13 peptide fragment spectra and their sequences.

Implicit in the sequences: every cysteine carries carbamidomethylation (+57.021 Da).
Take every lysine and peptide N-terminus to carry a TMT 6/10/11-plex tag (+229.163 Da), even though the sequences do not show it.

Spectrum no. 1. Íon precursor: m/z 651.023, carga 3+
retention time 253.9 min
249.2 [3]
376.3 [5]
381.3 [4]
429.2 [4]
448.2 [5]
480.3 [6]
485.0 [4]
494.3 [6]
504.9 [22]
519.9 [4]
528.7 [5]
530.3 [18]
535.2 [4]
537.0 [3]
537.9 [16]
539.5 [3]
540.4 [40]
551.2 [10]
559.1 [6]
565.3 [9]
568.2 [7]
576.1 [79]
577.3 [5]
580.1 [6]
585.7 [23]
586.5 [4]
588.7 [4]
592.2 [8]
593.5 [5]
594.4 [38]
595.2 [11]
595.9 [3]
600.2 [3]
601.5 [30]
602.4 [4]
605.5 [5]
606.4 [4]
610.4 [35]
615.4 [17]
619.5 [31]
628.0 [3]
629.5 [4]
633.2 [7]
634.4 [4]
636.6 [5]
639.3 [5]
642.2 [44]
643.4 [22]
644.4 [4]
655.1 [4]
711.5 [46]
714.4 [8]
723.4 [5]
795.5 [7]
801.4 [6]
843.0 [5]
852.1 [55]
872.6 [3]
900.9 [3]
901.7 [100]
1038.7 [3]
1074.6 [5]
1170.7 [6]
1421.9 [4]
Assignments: 901.7 [b16^2+] | 576.1 [b9^2+] | 852.1 [b15^2+] | 711.5 [b12^2+] | 540.4 [b8^2+] | 610.4 [b10-18^2+] | 619.5 [b10^2+] | 504.9 [b7^2+] | 530.3 [y5] | 714.4 [y7] | 795.5 [b14^2+] | 801.4 [y8] | 843.0 [b15-18^2+] | 1421.9 [b12] | 655.1 [b11^2+] | 249.2 [y2] | 872.6 [y9]
Best candidate: YAICSALAASALPALVM
Confidence: good
Bonds covered: 9 of 16
Protein: Large ribosomal subunit protein uL4 (Rpl4, P50878)
Measured neutral mass: 1950.047 Da

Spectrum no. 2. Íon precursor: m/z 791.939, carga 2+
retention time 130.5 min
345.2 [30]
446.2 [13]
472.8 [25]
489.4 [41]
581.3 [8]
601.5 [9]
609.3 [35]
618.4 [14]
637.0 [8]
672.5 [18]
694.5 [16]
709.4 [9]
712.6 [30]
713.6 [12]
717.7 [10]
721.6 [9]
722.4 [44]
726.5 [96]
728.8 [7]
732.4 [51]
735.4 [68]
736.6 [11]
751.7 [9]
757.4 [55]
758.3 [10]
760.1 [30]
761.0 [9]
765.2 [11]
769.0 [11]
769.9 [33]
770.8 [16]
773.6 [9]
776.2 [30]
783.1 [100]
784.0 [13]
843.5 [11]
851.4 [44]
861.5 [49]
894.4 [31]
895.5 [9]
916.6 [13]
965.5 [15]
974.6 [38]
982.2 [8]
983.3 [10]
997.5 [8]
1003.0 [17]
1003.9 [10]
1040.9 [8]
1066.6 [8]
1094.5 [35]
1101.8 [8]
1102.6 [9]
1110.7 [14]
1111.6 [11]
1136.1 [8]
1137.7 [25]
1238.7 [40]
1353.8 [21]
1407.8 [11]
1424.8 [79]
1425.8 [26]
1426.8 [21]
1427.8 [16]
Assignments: 783.1 [prec-18^2+] | 726.5 [b8^2+] | 732.4 [y4] | 861.5 [y5] | 851.4 [b5] | 722.4 [b4] | 489.4 [y2] | 1238.7 [y8] | 974.6 [y6] | 609.3 [b3] | 1094.5 [b7] | 345.2 [b1] | 1137.7 [y7] | 965.5 [b6] | 618.4 [y3] | 446.2 [b2] | 843.5 [y5-18] | 601.5 [y3-17] | 581.3 [a3] | 1066.6 [a7]
Best candidate: DTYIENEKL
Confidence: firm
Bonds covered: 8 of 8
Protein: Dolichyl-diphosphooligosaccharide--protein glycosyltransferase subunit 1 (Rpn1, P07153)
Measured neutral mass: 1581.863 Da

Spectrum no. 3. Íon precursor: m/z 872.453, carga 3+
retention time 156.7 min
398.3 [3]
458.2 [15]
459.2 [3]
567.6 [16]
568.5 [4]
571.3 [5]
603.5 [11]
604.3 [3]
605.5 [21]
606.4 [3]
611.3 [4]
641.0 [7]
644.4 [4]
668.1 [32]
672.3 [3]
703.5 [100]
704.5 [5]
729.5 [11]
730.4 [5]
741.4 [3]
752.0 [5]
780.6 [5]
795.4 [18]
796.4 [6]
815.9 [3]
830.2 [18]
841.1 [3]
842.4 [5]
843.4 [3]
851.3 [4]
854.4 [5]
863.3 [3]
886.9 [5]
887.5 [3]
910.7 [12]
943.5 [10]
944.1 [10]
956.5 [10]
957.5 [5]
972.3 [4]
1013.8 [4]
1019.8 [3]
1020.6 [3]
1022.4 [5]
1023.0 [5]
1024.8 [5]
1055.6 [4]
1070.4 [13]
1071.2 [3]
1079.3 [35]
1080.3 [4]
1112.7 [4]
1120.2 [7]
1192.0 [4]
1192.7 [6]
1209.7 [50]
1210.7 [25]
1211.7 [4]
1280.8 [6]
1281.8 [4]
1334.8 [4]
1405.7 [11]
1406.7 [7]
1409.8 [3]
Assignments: 703.5 [b11^2+] | 1209.7 [y12] | 1079.3 [b19^2+] | 668.1 [b10^2+] | 1210.7 [y12 iso1] | 605.5 [y12^2+] | 830.2 [b14^2+] | 795.4 [b5] | 458.2 [y4] | 1070.4 [b19-18^2+] | 910.7 [y18^2+] | 603.5 [b9^2+] | 1405.7 [b11] | 729.5 [y7] | 956.5 [y9] | 943.5 [b16^2+] | 641.0 [y13^2+] | 1406.7 [b11 iso1] | 1280.8 [y13] | 796.4 [b5 iso1] | 957.5 [y9 iso1] | 780.6 [b13^2+] | 571.3 [y5] | 842.4 [y8] | 886.9 [b15^2+] | 730.4 [y7 iso1] | 752.0 [b12^2+] | 972.3 [b17^2+] | 1055.6 [y10] | 1112.7 [y11] | 1281.8 [y13 iso1] | 1334.8 [b10] | 459.2 [y4 iso1] | 672.3 [y6] | 843.4 [y8 iso1] | 398.3 [b5^2+] | 1409.8 [y14]
Best candidate: EAHPMPLEAEAPGVNLGTLPEGR via the M+1 peak
Confidence: firm
Bonds covered: 12 of 22
Protein: Protein Niban 1 (Niban1, Q9ESN0)
Measured neutral mass: 2614.337 Da (M+1 peak)

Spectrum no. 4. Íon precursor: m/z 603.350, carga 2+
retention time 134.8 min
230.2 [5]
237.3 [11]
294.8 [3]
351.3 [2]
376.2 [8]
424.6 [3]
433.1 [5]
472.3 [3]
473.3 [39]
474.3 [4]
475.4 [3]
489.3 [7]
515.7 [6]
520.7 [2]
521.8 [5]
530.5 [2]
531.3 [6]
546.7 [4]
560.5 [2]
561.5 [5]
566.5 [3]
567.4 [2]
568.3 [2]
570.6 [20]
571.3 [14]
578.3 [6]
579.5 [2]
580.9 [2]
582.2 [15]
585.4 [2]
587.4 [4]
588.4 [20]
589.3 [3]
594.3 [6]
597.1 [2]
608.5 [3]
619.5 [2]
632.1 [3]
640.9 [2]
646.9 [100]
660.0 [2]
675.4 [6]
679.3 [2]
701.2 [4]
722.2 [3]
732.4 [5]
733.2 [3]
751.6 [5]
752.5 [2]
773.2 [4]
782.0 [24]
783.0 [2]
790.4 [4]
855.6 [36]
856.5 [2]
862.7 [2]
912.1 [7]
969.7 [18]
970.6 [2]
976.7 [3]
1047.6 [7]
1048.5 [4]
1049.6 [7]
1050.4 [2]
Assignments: 473.3 [y2] | 588.4 [y3] | 571.3 [y3-17] | 376.2 [y1] | 594.3 [prec-18^2+] | 531.3 [b3] | 675.4 [y4] | 732.4 [y5] | 589.3 [y3 iso1]
Best candidate: IMGSDPK
Confidence: firm
Bonds covered: 5 of 6
Measured neutral mass: 1204.685 Da

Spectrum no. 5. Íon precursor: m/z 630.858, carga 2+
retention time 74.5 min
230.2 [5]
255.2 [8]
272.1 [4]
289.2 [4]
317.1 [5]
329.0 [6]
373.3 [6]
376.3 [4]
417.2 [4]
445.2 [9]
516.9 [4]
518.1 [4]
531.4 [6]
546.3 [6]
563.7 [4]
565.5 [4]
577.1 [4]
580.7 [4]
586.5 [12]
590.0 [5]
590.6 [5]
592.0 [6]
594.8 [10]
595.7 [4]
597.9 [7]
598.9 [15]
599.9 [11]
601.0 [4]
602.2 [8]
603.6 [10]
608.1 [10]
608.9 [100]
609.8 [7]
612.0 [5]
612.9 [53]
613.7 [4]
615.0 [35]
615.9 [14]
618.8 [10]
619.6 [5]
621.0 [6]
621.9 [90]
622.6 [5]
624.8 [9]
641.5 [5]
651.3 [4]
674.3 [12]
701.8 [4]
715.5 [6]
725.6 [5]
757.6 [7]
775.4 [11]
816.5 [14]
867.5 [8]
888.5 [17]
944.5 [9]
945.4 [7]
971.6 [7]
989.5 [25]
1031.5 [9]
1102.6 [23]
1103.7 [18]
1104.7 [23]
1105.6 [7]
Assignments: 621.9 [prec-18^2+] | 989.5 [b7] | 888.5 [b6] | 816.5 [y7] | 674.3 [b4] | 775.4 [b5] | 944.5 [y8] | 445.2 [b2] | 255.2 [y2-17] | 971.6 [b7-18] | 715.5 [y6] | 373.3 [y3] | 546.3 [b3] | 317.1 [b1] | 417.2 [a2] | 272.1 [y2] | 289.2 [a1]
Best candidate: SQTQTLTPR
Confidence: firm
Bonds covered: 7 of 8
Protein: Tetratricopeptide repeat protein 38 (Ttc38, D4ACL2)
Measured neutral mass: 1259.701 Da

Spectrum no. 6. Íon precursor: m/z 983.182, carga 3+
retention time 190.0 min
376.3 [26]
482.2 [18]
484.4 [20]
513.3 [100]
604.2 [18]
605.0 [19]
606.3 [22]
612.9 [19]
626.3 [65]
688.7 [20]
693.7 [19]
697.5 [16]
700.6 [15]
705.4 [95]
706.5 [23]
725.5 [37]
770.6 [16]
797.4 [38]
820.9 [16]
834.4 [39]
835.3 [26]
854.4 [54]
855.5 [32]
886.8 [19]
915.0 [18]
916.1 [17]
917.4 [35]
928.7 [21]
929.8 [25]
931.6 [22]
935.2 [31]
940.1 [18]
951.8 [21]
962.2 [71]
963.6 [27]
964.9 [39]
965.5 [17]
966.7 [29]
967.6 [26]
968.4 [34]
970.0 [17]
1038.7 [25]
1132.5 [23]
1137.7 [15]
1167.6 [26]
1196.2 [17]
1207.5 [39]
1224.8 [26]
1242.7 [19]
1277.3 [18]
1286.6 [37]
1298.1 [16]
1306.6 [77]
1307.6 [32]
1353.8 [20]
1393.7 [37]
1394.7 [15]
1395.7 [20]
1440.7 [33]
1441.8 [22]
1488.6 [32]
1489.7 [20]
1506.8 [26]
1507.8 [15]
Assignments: 513.3 [y2] | 705.4 [b5] | 1306.6 [b10] | 626.3 [y3] | 854.4 [y5] | 1207.5 [b9] | 834.4 [b6] | 797.4 [b13^2+] | 1286.6 [b22^2+] | 725.5 [y4] | 1393.7 [b11] | 1440.7 [y11] | 1307.6 [b10 iso1] | 855.5 [y5 iso1] | 935.2 [y15^2+] | 963.6 [b7] | 1224.8 [y9] | 1167.6 [y8] | 1506.8 [b12] | 835.3 [b6 iso1] | 376.3 [y1] | 1038.7 [y7] | 706.5 [b5 iso1] | 1441.8 [y11 iso1] | 606.3 [b4] | 484.4 [y6^2+] | 1353.8 [y10] | 612.9 [y9^2+] | 1277.3 [b22-18^2+] | 820.9 [y13^2+] | 697.5 [b11^2+] | 1507.8 [b12 iso1] | 1394.7 [b11 iso1]
Best candidate: AYAAVEEDEVSLSEGEAIEVIHK via the M+1 peak
Confidence: firm
Bonds covered: 19 of 22
Measured neutral mass: 2946.524 Da (M+1 peak)

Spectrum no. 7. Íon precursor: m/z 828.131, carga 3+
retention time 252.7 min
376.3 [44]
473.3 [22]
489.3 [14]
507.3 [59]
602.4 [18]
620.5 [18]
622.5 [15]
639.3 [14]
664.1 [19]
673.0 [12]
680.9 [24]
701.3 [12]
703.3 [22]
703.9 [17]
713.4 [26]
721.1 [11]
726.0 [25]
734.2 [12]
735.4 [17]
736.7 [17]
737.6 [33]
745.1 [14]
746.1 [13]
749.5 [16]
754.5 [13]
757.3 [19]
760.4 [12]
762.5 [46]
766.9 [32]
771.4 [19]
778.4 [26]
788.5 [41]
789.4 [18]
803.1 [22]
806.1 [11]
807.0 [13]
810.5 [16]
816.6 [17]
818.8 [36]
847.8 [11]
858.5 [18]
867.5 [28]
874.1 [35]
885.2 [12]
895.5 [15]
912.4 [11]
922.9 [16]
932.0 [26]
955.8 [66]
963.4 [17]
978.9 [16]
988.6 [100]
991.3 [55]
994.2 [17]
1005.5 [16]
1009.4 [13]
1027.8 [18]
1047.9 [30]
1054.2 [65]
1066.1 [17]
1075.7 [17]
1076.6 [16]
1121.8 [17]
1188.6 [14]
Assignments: 988.6 [b17^2+] | 1054.2 [b18^2+] | 507.3 [y2] | 991.3 [y6] | 376.3 [y1] | 788.5 [b6] | 737.6 [b13-18^2+] | 867.5 [b15^2+ or b7-18] | 932.0 [b16^2+] | 803.1 [b14^2+] | 664.1 [y9^2+ or b12-18^2+] | 620.5 [y3] | 602.4 [y3-18] | 789.4 [b6 iso1] | 749.5 [y4] | 489.3 [y2-18] | 673.0 [b12^2+]
Best candidate: SSTGLLPLSATSFLEELMK
Confidence: good
Bonds covered: 8 of 18
Protein: Metal cation symporter ZIP14 (Slc39a14, A0A8I6ABU1)
Measured neutral mass: 2481.371 Da

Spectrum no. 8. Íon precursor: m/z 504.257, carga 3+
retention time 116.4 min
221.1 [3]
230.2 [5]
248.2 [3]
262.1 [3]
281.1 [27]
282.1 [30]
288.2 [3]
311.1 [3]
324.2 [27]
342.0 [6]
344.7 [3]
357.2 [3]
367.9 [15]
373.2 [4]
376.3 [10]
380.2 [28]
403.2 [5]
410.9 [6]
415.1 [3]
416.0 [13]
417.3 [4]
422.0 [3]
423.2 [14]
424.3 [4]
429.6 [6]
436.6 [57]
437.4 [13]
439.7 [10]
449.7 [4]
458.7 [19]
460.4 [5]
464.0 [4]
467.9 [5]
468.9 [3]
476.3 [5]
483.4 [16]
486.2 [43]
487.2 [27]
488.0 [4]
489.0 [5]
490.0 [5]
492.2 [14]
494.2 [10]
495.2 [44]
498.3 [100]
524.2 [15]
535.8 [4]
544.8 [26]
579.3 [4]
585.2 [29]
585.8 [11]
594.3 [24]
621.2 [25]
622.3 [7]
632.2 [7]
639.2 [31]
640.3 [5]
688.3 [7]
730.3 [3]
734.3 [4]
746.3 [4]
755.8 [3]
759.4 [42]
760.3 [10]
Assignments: 498.3 [prec-18^3+] | 436.6 [b6^2+] | 759.4 [b5] | 639.2 [y6] | 380.2 [b5^2+] | 324.2 [y3] | 544.8 [b8^2+] | 594.3 [b9^2+] | 367.9 [y7-18^2+] | 524.2 [y5] | 423.2 [y4] | 494.2 [b7^2+] | 760.3 [b5 iso1] | 688.3 [b4] | 640.3 [y6 iso1] | 424.3 [y4 iso1]
Best candidate: EAEEALDTVPAH
Confidence: firm
Bonds covered: 6 of 11
Measured neutral mass: 1509.749 Da

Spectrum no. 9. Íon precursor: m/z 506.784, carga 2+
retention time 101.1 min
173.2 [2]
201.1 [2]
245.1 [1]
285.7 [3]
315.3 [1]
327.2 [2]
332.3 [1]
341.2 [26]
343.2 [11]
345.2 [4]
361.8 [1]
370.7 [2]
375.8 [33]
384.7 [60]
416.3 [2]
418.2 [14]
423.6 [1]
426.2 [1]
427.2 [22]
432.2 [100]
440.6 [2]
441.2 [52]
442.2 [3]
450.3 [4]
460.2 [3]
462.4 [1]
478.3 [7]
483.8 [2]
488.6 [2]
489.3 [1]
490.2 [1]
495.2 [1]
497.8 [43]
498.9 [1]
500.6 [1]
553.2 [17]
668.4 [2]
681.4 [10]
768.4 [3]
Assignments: 384.7 [b5^2+] | 441.2 [b6^2+] | 497.8 [prec-18^2+] | 341.2 [b4^2+] | 553.2 [b3] | 681.4 [b4] | 345.2 [b1] | 460.2 [y4] | 768.4 [b5] | 416.3 [b2] | 668.4 [y6] | 245.1 [y2] | 332.3 [y3]
Best candidate: DAHQSLL
Confidence: firm
Bonds covered: 6 of 6
Protein: Pyruvate carboxylase, mitochondrial (Pc, P52873)
Measured neutral mass: 1011.553 Da

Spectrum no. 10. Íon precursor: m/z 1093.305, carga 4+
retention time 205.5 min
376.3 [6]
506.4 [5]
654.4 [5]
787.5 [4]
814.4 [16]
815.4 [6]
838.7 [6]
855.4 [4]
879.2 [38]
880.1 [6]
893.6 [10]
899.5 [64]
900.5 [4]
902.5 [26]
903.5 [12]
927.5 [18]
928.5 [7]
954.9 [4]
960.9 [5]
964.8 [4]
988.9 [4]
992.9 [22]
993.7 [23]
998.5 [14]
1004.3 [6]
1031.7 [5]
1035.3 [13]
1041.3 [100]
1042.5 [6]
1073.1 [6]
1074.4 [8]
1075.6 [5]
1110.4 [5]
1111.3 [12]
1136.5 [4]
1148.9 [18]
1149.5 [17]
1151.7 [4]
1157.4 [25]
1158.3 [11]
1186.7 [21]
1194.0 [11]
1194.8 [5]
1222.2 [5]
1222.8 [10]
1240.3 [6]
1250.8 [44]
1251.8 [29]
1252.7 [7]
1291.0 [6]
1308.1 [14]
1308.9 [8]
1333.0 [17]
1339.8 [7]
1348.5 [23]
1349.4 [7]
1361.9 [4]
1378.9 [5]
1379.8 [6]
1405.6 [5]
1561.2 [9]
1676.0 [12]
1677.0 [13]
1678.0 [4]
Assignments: 1041.3 [b27^3+] | 899.5 [b23^3+] | 1250.8 [y8] | 879.2 [b14^2+] | 1251.8 [y8 iso1] | 902.5 [b6] | 1348.5 [b23^2+] | 992.9 [b16^2+] | 1186.7 [b31^3+] | 927.5 [y5] | 1149.5 [b20-18^2+ or b20-17^2+] | 814.4 [y4] | 1308.1 [y21^2+] | 998.5 [b26^3+] | 1677.0 [y12 iso1] | 903.5 [b6 iso1] | 1676.0 [y12] | 1111.3 [b29^3+] | 1194.0 [y19^2+] | 1561.2 [b27^2+] | 928.5 [y5 iso1] | 815.4 [y4 iso1] | 838.7 [y12^2+] | 376.3 [y1] | 1379.8 [y9 iso1] | 1378.9 [y9] | 654.4 [y3] | 1222.2 [b21^2+] | 506.4 [b2] | 787.5 [b5]
Best candidate: EFPIAN(deam)GDRQSPVDIDTGTAQHDPSLQPLLICYDK
Confidence: good
Bonds covered: 14 of 34
Protein: Carbonic anhydrase 2 (Ca2, P27139)
Measured neutral mass: 4369.191 Da

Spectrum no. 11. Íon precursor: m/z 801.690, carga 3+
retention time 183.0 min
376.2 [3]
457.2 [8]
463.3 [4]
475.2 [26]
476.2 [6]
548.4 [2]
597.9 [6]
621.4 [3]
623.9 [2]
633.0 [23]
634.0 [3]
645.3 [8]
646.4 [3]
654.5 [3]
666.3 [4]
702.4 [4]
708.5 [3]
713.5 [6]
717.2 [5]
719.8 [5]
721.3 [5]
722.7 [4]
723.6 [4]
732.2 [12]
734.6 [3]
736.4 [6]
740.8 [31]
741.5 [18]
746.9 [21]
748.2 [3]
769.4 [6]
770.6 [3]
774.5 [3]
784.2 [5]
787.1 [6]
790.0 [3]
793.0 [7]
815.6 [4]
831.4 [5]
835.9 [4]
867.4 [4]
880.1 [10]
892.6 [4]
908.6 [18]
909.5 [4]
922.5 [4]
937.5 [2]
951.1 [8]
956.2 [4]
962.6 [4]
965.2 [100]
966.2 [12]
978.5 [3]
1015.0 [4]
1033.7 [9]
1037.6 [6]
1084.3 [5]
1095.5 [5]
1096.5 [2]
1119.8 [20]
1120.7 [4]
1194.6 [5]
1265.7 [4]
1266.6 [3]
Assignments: 965.2 [b16^2+] | 475.2 [y4] | 1119.8 [b19^2+] | 908.6 [b15^2+] | 880.1 [b14^2+] | 1033.7 [b17^2+] | 645.3 [y6] | 457.2 [y4-18] | 476.2 [y4 iso1] | 1194.6 [b9] | 1095.5 [b8] | 831.4 [y8] | 721.3 [b4] | 1265.7 [b10] | 978.5 [y9] | 774.5 [y7] | 646.4 [y6 iso1] | 1266.6 [b10 iso1] | 1096.5 [b8 iso1]
Best candidate: CEMASTGEVACFGEGIHTAF
Confidence: firm
Bonds covered: 12 of 19
Protein: Carbamoyl-phosphate synthase [ammonia], mitochondrial (Cps1, P07756)
Measured neutral mass: 2402.048 Da

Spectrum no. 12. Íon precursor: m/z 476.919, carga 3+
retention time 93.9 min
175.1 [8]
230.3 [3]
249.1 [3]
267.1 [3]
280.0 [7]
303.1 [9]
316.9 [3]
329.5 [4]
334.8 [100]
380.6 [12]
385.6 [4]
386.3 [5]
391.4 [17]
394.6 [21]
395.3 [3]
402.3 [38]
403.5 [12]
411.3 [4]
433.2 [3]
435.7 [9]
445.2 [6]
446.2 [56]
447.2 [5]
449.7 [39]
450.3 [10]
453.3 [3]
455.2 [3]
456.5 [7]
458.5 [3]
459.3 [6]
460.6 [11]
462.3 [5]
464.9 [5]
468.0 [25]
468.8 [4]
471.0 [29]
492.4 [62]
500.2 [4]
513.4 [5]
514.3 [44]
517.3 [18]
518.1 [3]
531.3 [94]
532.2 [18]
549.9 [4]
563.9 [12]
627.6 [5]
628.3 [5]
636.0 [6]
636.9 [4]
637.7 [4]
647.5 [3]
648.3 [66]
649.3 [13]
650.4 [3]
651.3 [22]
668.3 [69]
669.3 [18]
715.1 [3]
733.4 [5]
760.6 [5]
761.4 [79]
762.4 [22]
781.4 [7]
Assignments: 334.8 [y5^2+] | 531.3 [y4] | 761.4 [b5] | 668.3 [y5] | 648.3 [b4] | 492.4 [y8^2+] | 446.2 [b2] | 514.3 [b7^2+] | 449.7 [b6^2+] | 402.3 [y3] | 471.0 [prec-18^3+] | 651.3 [y5-17] | 762.4 [b5 iso1] | 517.3 [b3] | 669.3 [y5 iso1] | 532.2 [y4 iso1] | 391.4 [y6^2+] | 649.3 [b4 iso1] | 563.9 [b8^2+] | 303.1 [y2] | 175.1 [y1] | 781.4 [y6] | 447.2 [b2 iso1] | 549.9 [y9^2+] | 518.1 [b3 iso1]
Best candidate: TDAMIHEVQR
Confidence: firm
Bonds covered: 9 of 9
Measured neutral mass: 1427.735 Da

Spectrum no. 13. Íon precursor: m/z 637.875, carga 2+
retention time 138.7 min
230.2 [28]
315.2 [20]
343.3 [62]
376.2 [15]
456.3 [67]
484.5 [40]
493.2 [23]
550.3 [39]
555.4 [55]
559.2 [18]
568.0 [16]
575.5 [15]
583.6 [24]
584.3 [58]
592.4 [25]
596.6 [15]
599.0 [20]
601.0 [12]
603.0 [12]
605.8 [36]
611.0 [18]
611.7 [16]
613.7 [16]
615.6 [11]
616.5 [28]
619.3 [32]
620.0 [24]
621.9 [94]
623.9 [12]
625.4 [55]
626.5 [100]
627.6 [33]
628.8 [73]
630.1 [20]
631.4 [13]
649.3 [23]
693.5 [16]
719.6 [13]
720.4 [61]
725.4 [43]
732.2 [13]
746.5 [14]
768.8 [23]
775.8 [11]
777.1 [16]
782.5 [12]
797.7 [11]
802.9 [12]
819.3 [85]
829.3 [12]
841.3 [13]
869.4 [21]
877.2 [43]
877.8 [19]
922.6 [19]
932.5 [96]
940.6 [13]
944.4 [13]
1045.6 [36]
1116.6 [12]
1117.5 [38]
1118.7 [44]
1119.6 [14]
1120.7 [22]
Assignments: 626.5 [b4] | 932.5 [y9] | 819.3 [y8] | 628.8 [prec-18^2+] | 456.3 [b2] | 343.3 [b1] | 720.4 [y7] | 555.4 [b3] | 725.4 [b5] | 550.3 [y5] | 627.6 [b4 iso1] | 649.3 [y6] | 493.2 [y4] | 315.2 [a1] | 922.6 [b8-18] | 940.6 [b8] | 782.5 [b6]
Best candidate: LLVAVGSACR
Confidence: firm
Bonds covered: 7 of 9
Measured neutral mass: 1273.735 Da

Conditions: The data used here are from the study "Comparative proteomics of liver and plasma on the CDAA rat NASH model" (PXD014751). Material from Rattus norvegicus was analysed. The sample: strain: Han Wistar (RjHan:WI); time: 12 weeks on diet; diet: CDAA and CSAA animals mixed in one TMT plex. Proteins were subjected to digestion with trypsin. Which instrument and fragmentation? Orbitrap Fusion Lumos and CID. The fragment scans are low resolution (about ±0.5 m/z).